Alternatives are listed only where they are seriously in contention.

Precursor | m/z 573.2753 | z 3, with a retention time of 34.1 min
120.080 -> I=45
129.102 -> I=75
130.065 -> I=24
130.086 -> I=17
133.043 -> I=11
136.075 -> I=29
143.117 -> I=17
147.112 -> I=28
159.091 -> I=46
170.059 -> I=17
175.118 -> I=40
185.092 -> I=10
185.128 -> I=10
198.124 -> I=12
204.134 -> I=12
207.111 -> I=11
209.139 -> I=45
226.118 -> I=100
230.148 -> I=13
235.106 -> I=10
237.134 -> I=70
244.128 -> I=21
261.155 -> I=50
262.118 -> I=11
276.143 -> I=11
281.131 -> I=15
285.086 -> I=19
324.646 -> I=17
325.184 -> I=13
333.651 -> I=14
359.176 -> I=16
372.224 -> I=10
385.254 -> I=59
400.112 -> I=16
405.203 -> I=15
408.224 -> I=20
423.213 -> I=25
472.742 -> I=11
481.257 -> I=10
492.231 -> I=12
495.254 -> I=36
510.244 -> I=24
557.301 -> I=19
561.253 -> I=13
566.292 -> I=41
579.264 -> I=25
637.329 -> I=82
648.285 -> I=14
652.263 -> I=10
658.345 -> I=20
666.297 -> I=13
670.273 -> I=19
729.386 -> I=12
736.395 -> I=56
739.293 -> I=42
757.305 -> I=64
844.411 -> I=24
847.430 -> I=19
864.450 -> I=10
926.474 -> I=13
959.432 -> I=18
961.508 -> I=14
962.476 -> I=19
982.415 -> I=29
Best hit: HVWSC(cam)SPQVAASFNK
Confidence in the match: confident
Mods: carbamidomethylation on C5
Mass error: -0.1 ppm
Matched intensity: 68%
Taxon: Phaeodactylum tricornutum
Precursor neutral mass: 1716.804 Da
What each peak is:
120.080,immonium F
129.102,y1-H2O+
130.086,y1-NH3+
133.043,immonium C(cam)
147.112,y1+
159.091,immonium W
185.092,int(SP)
198.124,int(PQ-CO)
207.111,int(SF-CO)
209.139,a2+
226.118,int(PQ)
235.106,int(SF)
237.134,b2+
244.128,y2-NH3+
261.155,y2+
262.118,int(FN)
325.184,int(PQV)
405.203,b3-H2O+
408.224,y3+
423.213,b3+
472.742,y9-NH3++
481.257,y9++
492.231,b4-H2O+
495.254,y4+
510.244,b4+
566.292,y5+
637.329,y6+
652.263,b5-H2O+
670.273,b5+
736.395,y7+
739.293,b6-H2O+
757.305,b6+
847.430,y8-NH3+
864.450,y8+
961.508,y9+
982.415,b8+

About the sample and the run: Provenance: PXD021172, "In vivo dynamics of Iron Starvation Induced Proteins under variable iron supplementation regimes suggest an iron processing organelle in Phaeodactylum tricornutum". Sample: Phaeodactylum tricornutum. Experimental condition: material: cells. The protein sample was treated with trypsin for digestion. Acquired on Q Exactive Plus.